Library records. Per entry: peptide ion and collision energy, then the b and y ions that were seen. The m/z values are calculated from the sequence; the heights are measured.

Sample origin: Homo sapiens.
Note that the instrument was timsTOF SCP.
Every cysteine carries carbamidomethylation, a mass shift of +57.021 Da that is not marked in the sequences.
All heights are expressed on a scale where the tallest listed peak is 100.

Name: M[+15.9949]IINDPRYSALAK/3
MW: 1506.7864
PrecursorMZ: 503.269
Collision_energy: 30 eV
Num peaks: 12
261.127 22 b2
331.234 18 y3
374.211 22 b3
404.737 31 y7++
453.264 100 y8++
489.303 43 y5
510.777 42 y9++
567.799 35 y10++
603.281 22 b5
624.341 30 y11++
905.520 29 y8
1247.674 3 y11

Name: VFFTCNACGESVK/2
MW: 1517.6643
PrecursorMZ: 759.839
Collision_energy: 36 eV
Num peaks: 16
247.144 53 b2
333.213 68 y3
394.213 71 b3
462.256 78 y4
495.260 37 b4
519.277 100 y5
679.308 46 y6
750.345 47 y7
769.334 37 b6
840.371 38 b7
864.388 66 y8
1024.419 63 y9
1125.466 42 y10
1272.535 30 y11
1273.498 36 b11
1419.603 28 y12

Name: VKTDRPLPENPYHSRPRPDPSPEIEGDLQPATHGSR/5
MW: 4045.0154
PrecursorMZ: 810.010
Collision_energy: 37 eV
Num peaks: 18
279.143 54 y5++
314.662 52 y6++
319.172 54 y3
363.188 70 y7++
427.217 41 y8++
444.245 53 b4
456.231 15 y4
483.759 74 y9++
557.279 58 y5
600.346 40 b5
628.316 40 y6
634.305 34 y12++
725.369 100 y7
853.427 30 y8
895.937 41 y17++
895.968 5 b15++
1128.585 38 b19++
1138.560 36 y11

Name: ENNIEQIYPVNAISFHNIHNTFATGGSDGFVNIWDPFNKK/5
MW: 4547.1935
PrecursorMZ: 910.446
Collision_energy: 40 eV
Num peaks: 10
358.136 100 b3
471.220 56 b4
581.306 55 y9++
633.372 32 y5
704.375 47 y11++
728.321 14 b6
748.399 51 y6
841.405 39 b7
934.478 27 y7
941.460 57 y17++

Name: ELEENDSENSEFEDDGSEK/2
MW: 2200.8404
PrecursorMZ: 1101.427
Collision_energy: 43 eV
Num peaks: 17
363.187 77 y3
372.177 100 b3
420.209 98 y4
501.219 64 b4
535.236 38 y5
615.262 66 b5
650.263 61 y6
730.289 30 b6
779.305 56 y7
926.374 98 y8
946.364 32 b8
1055.416 46 y9
1060.406 70 b9
1142.448 35 y10
1147.439 18 b10
1276.481 95 b11
1472.566 17 y13

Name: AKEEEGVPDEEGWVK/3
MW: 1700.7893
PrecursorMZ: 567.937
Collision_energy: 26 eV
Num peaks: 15
322.648 27 b6++
329.182 17 b3
480.227 100 y8++
489.282 14 y4
542.743 19 b10++
587.267 21 b5
618.325 19 y5
644.289 16 b6
743.357 39 b7
747.367 20 y6
778.349 19 b14++
840.410 15 b8
862.394 22 y7
955.437 6 b9
959.447 59 y8